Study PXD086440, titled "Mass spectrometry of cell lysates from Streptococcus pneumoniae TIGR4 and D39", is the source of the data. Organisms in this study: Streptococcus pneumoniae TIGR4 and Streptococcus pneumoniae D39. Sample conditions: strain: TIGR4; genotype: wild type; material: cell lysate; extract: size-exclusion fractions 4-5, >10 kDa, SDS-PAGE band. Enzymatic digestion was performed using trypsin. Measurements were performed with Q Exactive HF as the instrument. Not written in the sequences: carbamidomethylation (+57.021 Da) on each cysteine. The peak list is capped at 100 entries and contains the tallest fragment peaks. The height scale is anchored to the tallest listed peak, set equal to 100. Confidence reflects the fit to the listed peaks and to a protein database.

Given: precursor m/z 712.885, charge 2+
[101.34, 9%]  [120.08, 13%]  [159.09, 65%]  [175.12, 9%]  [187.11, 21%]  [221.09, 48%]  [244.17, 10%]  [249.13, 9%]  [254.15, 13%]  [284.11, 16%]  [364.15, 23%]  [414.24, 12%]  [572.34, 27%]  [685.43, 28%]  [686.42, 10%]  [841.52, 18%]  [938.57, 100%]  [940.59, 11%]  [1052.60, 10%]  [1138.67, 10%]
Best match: EGWNPGVLGIVAGR, probable, 90%
Mods: none | Formula: C64H101N19O18 | Explained intensity: 56% | Backbone bonds with an ion: 6 of 13 | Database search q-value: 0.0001 | Source protein: Single-stranded-DNA-specific exonuclease RecJ (recJ, A0A0H2ZRL7) | Location: 350-363 | Species: Streptococcus pneumoniae | Precursor neutral mass: 1423.755 Da
Assignments:
175.12 y1
572.34 y6
685.43 y7
841.52 y9
938.57 y10
1052.60 y11
159.09 immonium W